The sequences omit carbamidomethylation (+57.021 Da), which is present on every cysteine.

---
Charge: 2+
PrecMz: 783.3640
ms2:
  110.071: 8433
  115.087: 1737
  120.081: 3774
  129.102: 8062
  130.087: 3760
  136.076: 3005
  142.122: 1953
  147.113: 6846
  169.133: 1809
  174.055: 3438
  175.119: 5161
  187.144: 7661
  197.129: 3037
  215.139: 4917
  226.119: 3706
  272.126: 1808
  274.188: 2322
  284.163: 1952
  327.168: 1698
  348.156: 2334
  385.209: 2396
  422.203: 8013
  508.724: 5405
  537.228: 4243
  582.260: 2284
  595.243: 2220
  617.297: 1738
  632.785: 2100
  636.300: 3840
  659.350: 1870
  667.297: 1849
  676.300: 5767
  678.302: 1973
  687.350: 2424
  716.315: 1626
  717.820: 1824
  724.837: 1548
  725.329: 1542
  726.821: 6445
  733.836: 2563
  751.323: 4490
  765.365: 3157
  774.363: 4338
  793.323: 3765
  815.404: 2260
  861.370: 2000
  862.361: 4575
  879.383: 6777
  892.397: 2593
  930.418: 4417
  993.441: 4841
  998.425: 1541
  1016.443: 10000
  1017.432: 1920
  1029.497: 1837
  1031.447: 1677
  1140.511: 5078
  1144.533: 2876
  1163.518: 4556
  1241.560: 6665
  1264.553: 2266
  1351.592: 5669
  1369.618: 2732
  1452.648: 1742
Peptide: ITSTFHQDVDGW[Dioxidation]K (0.90)
PTMs: dioxidation on W12
Mass error: -1.5 ppm
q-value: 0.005
From protein: Laminin subunit gamma-2 (LAMC2, Q13753)
Residues: 207-219
Species: Homo sapiens
Order taken from the database: G11-W12
Explained peaks: 147.11 (y1 +K) | 422.20 (y3 +GW[Dioxidation]) | 537.23 (y4 +D) | 636.30 (y5 +V) | 751.32 (y6 +D) | 879.38 (y7 +Q) | 1016.44 (y8 +H) | 508.72 (y8++) | 1163.52 (y9 +F) | 582.26 (y9++) | 1264.55 (y10 +T) | 632.79 (y10++) | 1351.59 (y11 +S) | 676.30 (y11++) | 1452.65 (y12 +T) | 726.82 (y12++) | 215.14 (b2 +IT) | 687.35 (b6) | 815.40 (b7 +Q) | 1029.50 (b9 +DV) | 1144.53 (b10 +D) | 129.10 (y1-H2O) | 130.09 (y1-NH3) | 348.16 (y2-NH3) | 861.37 (y7-H2O) | 862.36 (y7-NH3) | 998.43 (y8-H2O) | 667.30 (y11-H2O++) | 717.82 (y12-H2O++) | 197.13 (b2-H2O) | 284.16 (b3-H2O) | 385.21 (b4-H2O) | 187.14 (a2) | 659.35 (a6) | 774.36 (precursor-H2O++) | 272.13 (int VDG) | 110.07 (immonium H) | 120.08 (immonium F)

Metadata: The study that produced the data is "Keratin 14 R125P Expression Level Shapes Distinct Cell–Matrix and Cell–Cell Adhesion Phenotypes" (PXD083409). The sample was taken from Homo sapiens. Proteins were subjected to digestion with trypsin. Data acquired on Q Exactive HF.